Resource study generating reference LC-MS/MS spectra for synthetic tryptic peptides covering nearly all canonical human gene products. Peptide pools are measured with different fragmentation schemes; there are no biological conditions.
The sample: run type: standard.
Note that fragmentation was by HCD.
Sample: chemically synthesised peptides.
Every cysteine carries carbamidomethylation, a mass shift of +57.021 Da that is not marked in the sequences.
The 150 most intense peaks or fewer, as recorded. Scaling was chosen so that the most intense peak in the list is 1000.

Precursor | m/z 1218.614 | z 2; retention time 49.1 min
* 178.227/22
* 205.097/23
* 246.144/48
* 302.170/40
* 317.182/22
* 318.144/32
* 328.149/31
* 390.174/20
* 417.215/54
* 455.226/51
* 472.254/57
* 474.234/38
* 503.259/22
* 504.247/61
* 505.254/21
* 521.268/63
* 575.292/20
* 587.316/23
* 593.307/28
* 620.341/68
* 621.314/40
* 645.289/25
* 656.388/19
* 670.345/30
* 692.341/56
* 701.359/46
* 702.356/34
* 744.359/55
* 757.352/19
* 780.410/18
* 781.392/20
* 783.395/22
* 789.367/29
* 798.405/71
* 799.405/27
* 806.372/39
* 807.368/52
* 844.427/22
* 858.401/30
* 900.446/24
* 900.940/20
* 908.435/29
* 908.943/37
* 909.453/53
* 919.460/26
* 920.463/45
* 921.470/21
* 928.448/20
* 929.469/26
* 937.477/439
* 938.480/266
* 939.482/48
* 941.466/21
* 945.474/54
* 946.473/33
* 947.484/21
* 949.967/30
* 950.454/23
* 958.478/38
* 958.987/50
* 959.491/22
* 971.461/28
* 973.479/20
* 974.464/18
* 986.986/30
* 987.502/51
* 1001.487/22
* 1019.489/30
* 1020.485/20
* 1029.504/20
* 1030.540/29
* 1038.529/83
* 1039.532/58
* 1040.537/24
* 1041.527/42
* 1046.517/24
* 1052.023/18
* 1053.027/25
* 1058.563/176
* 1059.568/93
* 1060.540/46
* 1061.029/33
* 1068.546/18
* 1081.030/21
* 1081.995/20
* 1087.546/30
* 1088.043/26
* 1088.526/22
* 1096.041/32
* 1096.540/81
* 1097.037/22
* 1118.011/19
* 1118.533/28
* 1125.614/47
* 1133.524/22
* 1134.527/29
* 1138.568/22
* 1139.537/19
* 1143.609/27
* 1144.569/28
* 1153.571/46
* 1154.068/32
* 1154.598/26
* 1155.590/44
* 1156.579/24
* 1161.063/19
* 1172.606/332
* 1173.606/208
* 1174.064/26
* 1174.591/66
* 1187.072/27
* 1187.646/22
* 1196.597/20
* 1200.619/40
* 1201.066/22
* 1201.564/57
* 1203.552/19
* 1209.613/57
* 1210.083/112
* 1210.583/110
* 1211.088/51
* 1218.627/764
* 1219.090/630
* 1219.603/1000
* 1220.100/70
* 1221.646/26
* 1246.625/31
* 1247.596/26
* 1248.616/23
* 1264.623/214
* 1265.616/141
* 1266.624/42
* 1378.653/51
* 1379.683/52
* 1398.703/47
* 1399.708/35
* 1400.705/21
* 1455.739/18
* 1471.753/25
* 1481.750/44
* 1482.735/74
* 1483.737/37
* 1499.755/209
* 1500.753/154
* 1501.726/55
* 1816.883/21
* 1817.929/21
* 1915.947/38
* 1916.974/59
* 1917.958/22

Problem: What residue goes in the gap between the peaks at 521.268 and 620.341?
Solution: A difference of 99.073 is observed; it matches valine (V), residue mass 99.068.

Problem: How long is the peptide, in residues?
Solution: Number of residues: 22.

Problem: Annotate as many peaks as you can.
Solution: y2 246.144; y3 317.182; y5 521.268; y6 620.341; y7 783.395; y9 937.477; y10 1038.529; y12 1264.623; y13 1378.653; b4 472.254; b6 670.345; b7 798.405; b8 945.474; b9 1058.563; b10 1172.606; b12 1398.703; b13 1499.755; b16 1816.883; b16^2 908.943; b17 1915.947; b17^2 958.478; b18^2 986.986; b19^2 1060.540; b20^2 1096.041; y5-NH3 504.247; y9-NH3 920.463; y12-H2O 1246.625; y12-NH3 1247.596; b4-NH3 455.226; b7-H2O 780.410; b7-NH3 781.392; b8-NH3 928.448; b9-NH3 1041.527; b10-H2O 1154.598; b10-NH3 1155.590; b13-H2O 1481.750; b13-NH3 1482.735; b16-NH3^2 900.446; b17-NH3^2 949.967; b19-NH3^2 1052.023; b20-NH3^2 1087.546; b21-NH3^2 1144.569; a13 1471.753; precursor-H2O^2 1209.613; precursor-NH3^2 1210.083; GF internal 205.097; PGY internal 318.144; PET internal 328.149; GFAN internal 390.174; PGYV internal 417.215; PTQF internal 474.234; QFIN internal 503.259; PTQFI internal 587.316; PETPGY internal 645.289; PTQFIN internal 701.359; y5-NH3 M+1 505.254; PTQFIN internal M+1 702.356; b7 M+1 799.405; b16-NH3^2 M+1 900.940; y9-NH3 M+1 921.470; y9 M+1 938.480; y9 M+2 939.482; b8 M+1 946.473; b8 M+2 947.484; b17^2 M+1 958.987; b17^2 M+2 959.491; y10 M+1 1039.532; y10 M+2 1040.537; b9 M+1 1059.568; b20-NH3^2 M+1 1088.043; b20^2 M+1 1096.540; b20^2 M+2 1097.037; b10 M+1 1173.606; precursor-NH3^2 M+1 1210.583; precursor-NH3^2 M+2 1211.088; b12 M+1 1399.708; b12 M+2 1400.705; b13-NH3 M+1 1483.737; b13 M+1 1500.753

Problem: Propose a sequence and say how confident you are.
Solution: SKQQPTQFINPETPGYVGFANL
Match confidence: 0.99

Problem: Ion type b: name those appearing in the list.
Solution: b4, b6, b7, b8, b9, b10, b12, b13, b16, b17, b18, b19 and b20.

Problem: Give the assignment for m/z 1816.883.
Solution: m/z 1816.883 is assigned as b16, that is, the first 16 residues (SKQQPTQFINPETPGY), charge 1+.

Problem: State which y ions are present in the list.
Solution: y2, y3, y5, y6, y7, y9, y10, y12 and y13.